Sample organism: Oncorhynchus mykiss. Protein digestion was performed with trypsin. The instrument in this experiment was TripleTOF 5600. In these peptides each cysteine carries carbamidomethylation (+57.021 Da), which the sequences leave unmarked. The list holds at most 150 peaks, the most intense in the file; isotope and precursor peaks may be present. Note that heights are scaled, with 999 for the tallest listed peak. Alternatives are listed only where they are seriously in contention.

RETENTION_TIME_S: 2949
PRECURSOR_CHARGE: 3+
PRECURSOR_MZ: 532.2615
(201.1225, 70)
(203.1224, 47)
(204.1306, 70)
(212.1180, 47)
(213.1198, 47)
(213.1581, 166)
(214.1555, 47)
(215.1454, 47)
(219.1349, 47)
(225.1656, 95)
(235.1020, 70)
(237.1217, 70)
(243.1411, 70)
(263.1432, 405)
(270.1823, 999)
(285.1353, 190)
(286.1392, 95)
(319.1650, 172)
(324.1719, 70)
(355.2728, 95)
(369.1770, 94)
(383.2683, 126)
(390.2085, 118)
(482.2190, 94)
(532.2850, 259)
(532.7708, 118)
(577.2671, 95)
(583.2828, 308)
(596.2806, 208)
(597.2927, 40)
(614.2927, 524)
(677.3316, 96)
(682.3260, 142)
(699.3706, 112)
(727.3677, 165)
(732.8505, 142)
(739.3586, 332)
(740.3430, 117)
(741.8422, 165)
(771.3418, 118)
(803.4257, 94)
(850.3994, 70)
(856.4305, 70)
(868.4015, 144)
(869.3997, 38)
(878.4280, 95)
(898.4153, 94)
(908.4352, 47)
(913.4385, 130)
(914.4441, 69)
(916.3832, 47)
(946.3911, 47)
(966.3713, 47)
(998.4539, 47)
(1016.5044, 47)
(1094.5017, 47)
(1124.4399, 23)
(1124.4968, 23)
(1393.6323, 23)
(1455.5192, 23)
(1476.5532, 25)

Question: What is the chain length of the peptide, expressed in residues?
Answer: A total of 14 residues.

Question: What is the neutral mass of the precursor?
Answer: From (m/z − 1.00728) × 3 we get 1593.763 Da.

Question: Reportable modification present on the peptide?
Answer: No modifications to list.

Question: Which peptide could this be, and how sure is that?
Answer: FHTVEIEGVTYDGK, probability 99%

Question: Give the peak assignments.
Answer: 204.13 [y2]; 319.17 [y3]; 482.22 [y4]; 583.28 [y5]; 682.33 [y6]; 739.36 [y7]; 868.40 [y8]; 285.14 [b2]; 614.29 [b5]; 727.37 [b6]; 856.43 [b7]; 913.44 [b8]; 850.40 [y8-H2O]; 596.28 [b5-H2O]; 286.14 [int EGV]; 869.40 [y8 isotope]; 914.44 [b8 isotope]

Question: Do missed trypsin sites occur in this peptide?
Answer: No missed cleavages.

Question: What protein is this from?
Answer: Nucleophosmin (A0A8C7NK42), residues 70 to 83 (not unique: other genes encoding it, 5).

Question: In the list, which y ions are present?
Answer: y2, y3, y4, y5, y6, y7 and y8.

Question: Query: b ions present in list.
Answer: b2, b5, b6, b7 and b8.